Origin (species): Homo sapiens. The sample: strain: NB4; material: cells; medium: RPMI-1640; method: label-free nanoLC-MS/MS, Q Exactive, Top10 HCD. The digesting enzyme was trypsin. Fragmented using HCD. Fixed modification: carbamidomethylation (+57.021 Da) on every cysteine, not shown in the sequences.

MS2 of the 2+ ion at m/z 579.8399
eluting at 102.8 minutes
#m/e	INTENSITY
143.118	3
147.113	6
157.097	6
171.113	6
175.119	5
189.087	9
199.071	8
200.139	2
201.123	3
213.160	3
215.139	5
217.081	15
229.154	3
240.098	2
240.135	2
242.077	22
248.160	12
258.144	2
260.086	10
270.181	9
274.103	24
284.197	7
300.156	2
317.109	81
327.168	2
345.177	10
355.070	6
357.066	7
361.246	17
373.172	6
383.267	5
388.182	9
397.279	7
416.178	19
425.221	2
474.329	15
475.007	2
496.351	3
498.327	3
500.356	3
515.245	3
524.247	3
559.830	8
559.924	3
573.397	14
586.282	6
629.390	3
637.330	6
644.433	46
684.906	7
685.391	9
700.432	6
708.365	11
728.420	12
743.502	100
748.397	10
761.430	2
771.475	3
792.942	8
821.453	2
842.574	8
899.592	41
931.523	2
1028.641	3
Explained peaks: 143.118 is internal-VA-CO, 147.113 is y(1), 157.097 is internal-GV, 171.113 is internal-VA, 213.160 is internal-VL, 215.139 is internal-LT, 242.077 is b(2)-H2O, 248.160 is y(2), 260.086 is b(2), 270.181 is internal-VVA, 284.197 is internal-AVL, 317.109 is b(3), 361.246 is y(3), 383.267 is internal-VAVL, 388.182 is a(4), 397.279 is internal-AVLL, 416.178 is b(4), 474.329 is y(4), 515.245 is b(5), 573.397 is y(5), 586.282 is b(6), 644.433 is y(6), 743.502 is y(7), 842.574 is y(8), 899.592 is y(9), 1028.641 is y(10)
Best candidate: [Carbamyl]-SEGVVAVLLTK
Probability correct: 99%
Calculated mass: 1157.6656 Da
Mass error: -0.3 ppm
Matched intensity: 68%
Bonds covered: 10 of 10
Source protein: Fatty acid synthase (FASN, P49327)
Location: 225-235
Protein's organism: Homo sapiens
Neutral mass: 1157.665 Da
Stretches of unproven order: none